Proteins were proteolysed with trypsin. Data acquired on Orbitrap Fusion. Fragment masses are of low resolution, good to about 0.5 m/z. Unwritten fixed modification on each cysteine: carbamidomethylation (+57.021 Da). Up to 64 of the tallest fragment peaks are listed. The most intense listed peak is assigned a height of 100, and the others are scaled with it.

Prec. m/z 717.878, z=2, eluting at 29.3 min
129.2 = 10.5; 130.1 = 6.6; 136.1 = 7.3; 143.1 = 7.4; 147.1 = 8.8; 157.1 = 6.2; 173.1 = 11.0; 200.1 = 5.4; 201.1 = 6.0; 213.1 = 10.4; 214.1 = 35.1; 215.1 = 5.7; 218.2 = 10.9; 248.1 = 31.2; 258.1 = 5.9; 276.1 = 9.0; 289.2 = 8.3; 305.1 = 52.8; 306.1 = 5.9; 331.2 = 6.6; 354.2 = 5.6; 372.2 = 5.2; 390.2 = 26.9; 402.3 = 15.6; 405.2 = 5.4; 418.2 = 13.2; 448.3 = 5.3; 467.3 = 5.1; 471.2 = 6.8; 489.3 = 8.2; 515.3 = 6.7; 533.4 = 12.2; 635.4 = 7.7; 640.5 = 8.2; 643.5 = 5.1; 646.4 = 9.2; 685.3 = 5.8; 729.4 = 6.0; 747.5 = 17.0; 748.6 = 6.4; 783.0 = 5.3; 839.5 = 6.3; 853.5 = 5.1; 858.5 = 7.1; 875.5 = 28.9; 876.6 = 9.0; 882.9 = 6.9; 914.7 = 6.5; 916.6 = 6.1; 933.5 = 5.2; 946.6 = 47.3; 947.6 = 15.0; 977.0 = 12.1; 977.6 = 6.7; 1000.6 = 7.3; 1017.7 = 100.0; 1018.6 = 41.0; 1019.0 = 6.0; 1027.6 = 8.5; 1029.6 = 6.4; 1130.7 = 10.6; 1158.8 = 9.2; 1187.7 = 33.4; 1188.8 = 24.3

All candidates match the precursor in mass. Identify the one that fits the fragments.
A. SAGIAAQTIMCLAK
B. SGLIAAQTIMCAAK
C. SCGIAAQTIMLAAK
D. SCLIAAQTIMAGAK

SCGIAAQTIMLAAK, listed as C. Looking at matched b and y ions, we get 5 for A, 4 for B, 16 for C and 4 for D.

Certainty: 99%
Marked peaks: 1017.7 y(10) | 305.1 b(3) | 946.6 y(9) | 1018.6 y(10) isotope | 1187.7 y(12) | 248.1 b(2) | 875.5 y(8) | 390.2 a(4) | 1188.8 y(12) isotope | 747.5 y(7) | 402.3 y(4) | 947.6 y(9) isotope | 418.2 b(4) | 533.4 y(5) | 218.2 y(2) | 1130.7 y(11) | 129.2 y(1)-18 | 646.4 y(6) | 876.6 y(8) isotope | 147.1 y(1) | 289.2 y(3) | 489.3 b(5) | 1000.6 y(10)-17 | 858.5 y(8)-17 | 471.2 b(5)-18 | 515.3 y(5)-18 | 748.6 y(7) isotope | 729.4 y(7)-18 | 201.1 y(2)-17 | 200.1 y(2)-18